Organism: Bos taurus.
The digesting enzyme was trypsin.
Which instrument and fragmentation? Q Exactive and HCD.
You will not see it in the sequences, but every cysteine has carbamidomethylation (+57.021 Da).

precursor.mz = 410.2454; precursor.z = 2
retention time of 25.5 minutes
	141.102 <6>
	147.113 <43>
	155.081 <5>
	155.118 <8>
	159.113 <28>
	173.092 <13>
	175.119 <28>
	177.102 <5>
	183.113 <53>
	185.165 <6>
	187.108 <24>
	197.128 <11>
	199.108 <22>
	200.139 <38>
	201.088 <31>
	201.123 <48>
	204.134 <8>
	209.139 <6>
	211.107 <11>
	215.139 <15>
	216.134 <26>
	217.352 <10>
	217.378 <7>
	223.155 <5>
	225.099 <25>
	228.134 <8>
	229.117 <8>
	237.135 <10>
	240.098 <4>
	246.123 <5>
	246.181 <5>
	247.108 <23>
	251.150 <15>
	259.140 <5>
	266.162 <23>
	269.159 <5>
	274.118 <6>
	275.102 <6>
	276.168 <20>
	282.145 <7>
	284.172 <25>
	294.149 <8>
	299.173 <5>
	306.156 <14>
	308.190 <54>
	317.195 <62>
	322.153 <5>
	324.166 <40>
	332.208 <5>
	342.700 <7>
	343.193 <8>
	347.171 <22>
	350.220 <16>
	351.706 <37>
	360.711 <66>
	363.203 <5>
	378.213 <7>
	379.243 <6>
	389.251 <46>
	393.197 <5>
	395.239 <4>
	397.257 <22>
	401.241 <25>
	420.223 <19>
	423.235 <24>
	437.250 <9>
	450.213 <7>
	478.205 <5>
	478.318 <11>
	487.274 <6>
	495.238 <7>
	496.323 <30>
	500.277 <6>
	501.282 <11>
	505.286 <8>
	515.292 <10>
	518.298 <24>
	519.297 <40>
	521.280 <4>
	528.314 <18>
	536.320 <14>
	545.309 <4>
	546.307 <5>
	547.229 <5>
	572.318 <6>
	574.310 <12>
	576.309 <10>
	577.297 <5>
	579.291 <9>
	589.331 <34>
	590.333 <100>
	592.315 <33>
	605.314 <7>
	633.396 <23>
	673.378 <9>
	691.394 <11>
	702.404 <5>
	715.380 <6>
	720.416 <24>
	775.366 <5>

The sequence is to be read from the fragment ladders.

Neutral mass 818.476 Da (precursor m/z 410.2454, 2+).

y series, C-terminal residue first, counted from water plus a proton (19.018):
y1 147.113: +128.095 = K
y2 284.172: +137.059 = H
y3 397.257: +113.085 = L/I
y4 496.323: +99.066 = V
y6 720.416: +224.093 = a mass that would fit H + S
What remains between the final y ion and the whole peptide (MH+)? 99.07 = V

The b ladder begins at 1.007 (a proton) and is read from the N-terminus:
b2 187.108: +186.101 = a mass that would fit S + V
b3 324.166: +137.058 = H
b4 423.235: +99.069 = V
b5 536.320: +113.085 = L/I
b6 673.378: +137.058 = H
MH+ minus water minus the last b ion: 128.09 = K

Between the cleavages of b 187.108 and y 720.416, by the precursor mass: 87.03 = S

Matched to VSHVIHK, 818.476 Da calc. Note that the steps do not separate L from I.

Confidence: 99%
Peak assignments: {"y1": 147.113, "a2": 159.113, "b2": 187.108, "y2-H2O": 266.162, "y2": 284.172, "b3-H2O": 306.156, "y5++": 317.195, "b3": 324.166, "int HVI": 350.220, "y6-H2O++": 351.706, "y6++": 360.711, "y3-H2O": 379.243, "a4": 395.239, "y3": 397.257, "precursor-H2O++": 401.241, "b4": 423.235, "int SHVI": 437.250, "int HVIH": 487.274, "y4": 496.323, "b5": 536.320, "b6": 673.378, "y6-H2O": 702.404, "y6": 720.416}